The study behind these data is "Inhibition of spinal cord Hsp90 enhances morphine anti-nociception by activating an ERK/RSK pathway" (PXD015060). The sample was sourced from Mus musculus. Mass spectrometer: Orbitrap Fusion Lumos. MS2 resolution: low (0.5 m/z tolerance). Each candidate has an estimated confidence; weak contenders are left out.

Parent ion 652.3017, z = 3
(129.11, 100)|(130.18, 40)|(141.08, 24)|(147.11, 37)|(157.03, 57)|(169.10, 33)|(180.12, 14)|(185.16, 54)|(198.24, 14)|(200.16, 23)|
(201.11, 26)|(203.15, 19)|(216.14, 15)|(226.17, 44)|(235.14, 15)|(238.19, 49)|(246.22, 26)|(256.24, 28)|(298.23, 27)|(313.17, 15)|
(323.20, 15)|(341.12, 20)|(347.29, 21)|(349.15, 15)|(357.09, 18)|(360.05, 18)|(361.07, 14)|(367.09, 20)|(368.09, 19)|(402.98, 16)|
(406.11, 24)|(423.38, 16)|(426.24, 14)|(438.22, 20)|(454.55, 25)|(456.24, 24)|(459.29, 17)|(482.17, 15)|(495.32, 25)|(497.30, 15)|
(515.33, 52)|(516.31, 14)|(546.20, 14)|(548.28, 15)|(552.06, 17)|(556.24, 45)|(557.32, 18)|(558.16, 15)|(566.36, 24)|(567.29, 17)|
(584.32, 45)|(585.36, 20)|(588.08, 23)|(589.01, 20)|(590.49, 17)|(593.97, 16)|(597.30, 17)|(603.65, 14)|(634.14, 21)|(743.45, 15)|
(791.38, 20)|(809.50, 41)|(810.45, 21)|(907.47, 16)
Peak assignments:
129.11  y(1)-H2O
147.11  y(1)
157.03  a(2)
185.16  b(2)
238.19  b(3)-H2O
246.22  y(2)
256.24  b(3)
347.29  y(3)
438.22  b(5)-H2O
456.24  b(5)
497.30  y(5)-H2O
515.33  y(5)
516.31  y(5) iso1
566.36  b(6)-H2O
584.32  b(6) or y(6)-H3PO4
809.50  y(8)-H3PO4
810.45  y(7)
907.47  y(8)
Possible identities:
- SPAEAKS[+79.9663]PAEPKS[+79.9663]PATVK (0.75)
- S[+79.9663]PAEAKSPAEPKS[+79.9663]PATVK (0.20)
The doubt is over which residue is modified.
Protein: Neurofilament heavy polypeptide (Nefh, P19246)
Position in protein: 571-588